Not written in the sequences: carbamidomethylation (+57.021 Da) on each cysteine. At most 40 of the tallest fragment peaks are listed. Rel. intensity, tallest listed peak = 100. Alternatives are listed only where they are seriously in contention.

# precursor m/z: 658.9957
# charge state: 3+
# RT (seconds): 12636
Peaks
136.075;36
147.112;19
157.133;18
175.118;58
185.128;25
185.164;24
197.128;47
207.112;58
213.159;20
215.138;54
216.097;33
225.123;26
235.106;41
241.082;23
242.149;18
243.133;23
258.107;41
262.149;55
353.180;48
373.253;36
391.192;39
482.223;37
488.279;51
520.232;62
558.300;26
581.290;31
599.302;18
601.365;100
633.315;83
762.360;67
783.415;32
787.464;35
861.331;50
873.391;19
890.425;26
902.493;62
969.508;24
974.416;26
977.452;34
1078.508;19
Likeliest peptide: ELQEVIALTSQELEESR as its M+1 isotope (confidence 90%)
Bonds covered: 12 of 16; From protein: Golgin subfamily A member 3 (GOLGA3, Q08378); Protein positions: 1064-1080; Protein's organism: Homo sapiens; Measured neutral mass: 1973.965 Da (M+1 peak)
Marked peaks: [(175.118, "y1"), (262.149, "y2"), (391.192, "y3"), (520.232, "y4"), (633.315, "y5"), (762.360, "y6"), (890.425, "y7"), (977.452, "y8"), (1078.508, "y9"), (243.133, "b2"), (599.302, "b5"), (783.415, "b7"), (873.391, "y7-NH3"), (225.123, "b2-H2O"), (353.180, "b3-H2O"), (482.223, "b4-H2O"), (581.290, "b5-H2O"), (215.138, "a2"), (157.133, "internal IA-CO"), (185.128, "internal IA"), (185.164, "internal VI-CO"), (213.159, "internal VI"), (216.097, "internal SQ"), (242.149, "internal LQ"), (258.107, "internal QE")]

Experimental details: This sample is of Homo sapiens origin. The sample: material: glioblastoma cell line cells. Ions fragmented via HCD.